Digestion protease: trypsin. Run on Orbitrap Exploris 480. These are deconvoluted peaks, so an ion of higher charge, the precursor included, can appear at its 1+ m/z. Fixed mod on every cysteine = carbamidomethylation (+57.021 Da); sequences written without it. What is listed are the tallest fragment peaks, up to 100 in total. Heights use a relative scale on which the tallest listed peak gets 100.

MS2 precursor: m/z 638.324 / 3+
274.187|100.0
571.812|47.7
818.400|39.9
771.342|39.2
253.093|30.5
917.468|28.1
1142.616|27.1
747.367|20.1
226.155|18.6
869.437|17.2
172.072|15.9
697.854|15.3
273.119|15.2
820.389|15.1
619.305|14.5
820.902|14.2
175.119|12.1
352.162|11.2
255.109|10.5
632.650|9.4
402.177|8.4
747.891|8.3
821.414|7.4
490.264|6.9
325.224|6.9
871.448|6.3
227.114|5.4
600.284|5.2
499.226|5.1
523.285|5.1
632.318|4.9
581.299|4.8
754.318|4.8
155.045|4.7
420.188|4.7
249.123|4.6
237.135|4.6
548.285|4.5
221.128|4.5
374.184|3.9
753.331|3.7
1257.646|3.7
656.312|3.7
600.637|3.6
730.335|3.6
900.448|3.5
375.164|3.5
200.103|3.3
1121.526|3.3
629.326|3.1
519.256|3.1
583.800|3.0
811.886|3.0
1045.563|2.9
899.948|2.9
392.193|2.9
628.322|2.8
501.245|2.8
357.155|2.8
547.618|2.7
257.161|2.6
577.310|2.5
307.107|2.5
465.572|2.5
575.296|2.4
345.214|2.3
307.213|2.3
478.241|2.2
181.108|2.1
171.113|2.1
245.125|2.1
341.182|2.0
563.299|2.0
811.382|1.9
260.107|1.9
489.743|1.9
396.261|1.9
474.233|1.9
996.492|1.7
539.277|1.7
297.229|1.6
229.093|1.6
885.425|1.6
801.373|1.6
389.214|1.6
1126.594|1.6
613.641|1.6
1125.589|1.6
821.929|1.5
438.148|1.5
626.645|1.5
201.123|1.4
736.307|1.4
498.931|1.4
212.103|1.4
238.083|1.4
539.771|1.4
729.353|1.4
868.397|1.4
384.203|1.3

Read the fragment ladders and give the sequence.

The precursor's neutral mass is 1911.950 Da, given m/z 638.324 and charge 3+.

y ions: C-terminus first, starting mass water plus a proton (19.018):
y1 175.119: +156.101 = R
y2 274.187: +99.068 = V
y3 389.214: +115.027 = D
y4 490.264: +101.050 = T
y5 619.305: +129.041 = E
y6 747.367: +128.062 = Q
y7 818.400: +71.033 = A
y8 917.468: +99.068 = V
y9 1045.563: +128.095 = K
y10 1142.616: +97.053 = P
y11 1257.646: +115.030 = D
The last y ion falls 655.31 short of MH+, which corresponds to an unresolved gap

The b ladder begins at 1.007 (a proton) and is read from the N-terminus:
b2 172.072: +171.065 = a gap (could be G + N, in either order)
b3 273.119: +101.047 = T
b4 420.188: +147.069 = F
b5 519.256: +99.068 = V
b6 656.312: +137.056 = H
b7 771.342: +115.030 = D
b8 868.397: +97.055 = P
b9 996.492: +128.095 = K

Together the steps give {171.065}TFVHDPKVAQETDVR, with each open stretch written as its mass.

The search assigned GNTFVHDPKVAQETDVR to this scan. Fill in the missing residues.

171.065: GN, 171.064 by calculation
The peptide's calculated mass is 1911.944 Da.

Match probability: 99%
Marked peaks: 175.12 y1 | 274.19 y2 | 389.21 y3 | 490.26 y4 | 619.31 y5 | 747.37 y6 | 374.18 y6²⁺ | 818.40 y7 | 917.47 y8 | 1045.56 y9 | 523.29 y9²⁺ | 1142.62 y10 | 571.81 y10²⁺ | 1257.65 y11 | 629.33 y11²⁺ | 697.85 y12²⁺ | 547.62 y14³⁺ | 871.45 y15²⁺ | 581.30 y15³⁺ | 172.07 b2 | 273.12 b3 | 420.19 b4 | 519.26 b5 | 656.31 b6 | 771.34 b7 | 868.40 b8 | 996.49 b9 | 548.29 b10²⁺ | 583.80 b11²⁺ | 820.39 b15²⁺ | 257.16 y2-NH3 | 729.35 y6-H2O | 730.34 y6-NH3 | 801.37 y7-NH3 | 900.45 y8-NH3 | 1125.59 y10-NH3 | 563.30 y10-NH3²⁺ | 155.05 b2-NH3 | 255.11 b3-H2O | 402.18 b4-H2O | 501.25 b5-H2O | 753.33 b7-H2O | 754.32 b7-NH3 | 489.74 b9-H2O²⁺ | 539.28 b10-H2O²⁺ | 539.77 b10-NH3²⁺ | 811.38 b15-H2O²⁺ | 245.13 a3 | 392.19 a4 | 628.32 a6 | 632.32 prec-H2O³⁺ | 632.65 prec-NH3³⁺ | 171.11 internal VA | 200.10 internal AQ | 221.13 internal TF-CO | 226.16 internal PK | 237.14 internal VH | 249.12 internal TF | 253.09 internal HD | 325.22 internal PKV | 341.18 internal DPK | 352.16 internal VHD | 384.20 internal FVH | 396.26 internal PKVA | 478.24 internal HDPK | 811.89 b15-H2O²⁺+i | 1126.59 y10-NH3+i